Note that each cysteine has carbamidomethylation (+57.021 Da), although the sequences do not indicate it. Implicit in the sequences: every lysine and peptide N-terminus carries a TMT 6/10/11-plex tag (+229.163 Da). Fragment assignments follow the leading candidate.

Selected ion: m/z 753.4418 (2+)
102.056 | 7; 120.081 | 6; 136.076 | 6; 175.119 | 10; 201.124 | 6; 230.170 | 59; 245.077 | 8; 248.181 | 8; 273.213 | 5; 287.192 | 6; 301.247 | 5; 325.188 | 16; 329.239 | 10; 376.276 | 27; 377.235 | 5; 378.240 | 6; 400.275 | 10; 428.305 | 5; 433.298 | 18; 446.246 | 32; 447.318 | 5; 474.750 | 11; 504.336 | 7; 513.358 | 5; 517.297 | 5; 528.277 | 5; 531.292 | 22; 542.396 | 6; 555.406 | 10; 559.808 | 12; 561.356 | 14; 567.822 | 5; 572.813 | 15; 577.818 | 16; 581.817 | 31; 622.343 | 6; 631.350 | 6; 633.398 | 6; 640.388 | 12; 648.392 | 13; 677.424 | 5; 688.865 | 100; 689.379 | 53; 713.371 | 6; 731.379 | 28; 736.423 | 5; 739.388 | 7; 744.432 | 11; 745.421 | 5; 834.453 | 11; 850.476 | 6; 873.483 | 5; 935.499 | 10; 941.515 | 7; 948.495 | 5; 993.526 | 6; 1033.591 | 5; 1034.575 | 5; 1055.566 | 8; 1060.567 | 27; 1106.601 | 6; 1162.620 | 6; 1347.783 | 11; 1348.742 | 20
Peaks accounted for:
  102.06 immonium E
  230.17 intact tag
  287.19 b1
  376.28 y1
  400.28 b2
  447.32 y2
  513.36 b3
  633.40 y3
  744.43 b6
  745.42 y4-17
  873.48 b7
  993.53 y7
  1106.60 y8
What it could be:
- GLLSSGEWAK	90%
Calculated mass: 1504.8655 Da | Error: +2.3 ppm | Intensity explained: 19% | Bond coverage: 7 of 9 | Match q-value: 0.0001 | From protein: Malonyl-CoA decarboxylase, mitochondrial (Mlycd, Q920F5) | Species: Rattus norvegicus

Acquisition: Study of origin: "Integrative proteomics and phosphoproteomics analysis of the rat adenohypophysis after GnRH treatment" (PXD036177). In terms of species, the sample is from Rattus norvegicus. Sample conditions: material: adenohypophysis; multiplexed conditions: negative control and GnRH (gonadorelin) treated. The proteins had been digested by trypsin. Spectra were acquired by HCD fragmentation; the instrument was Q Exactive HF.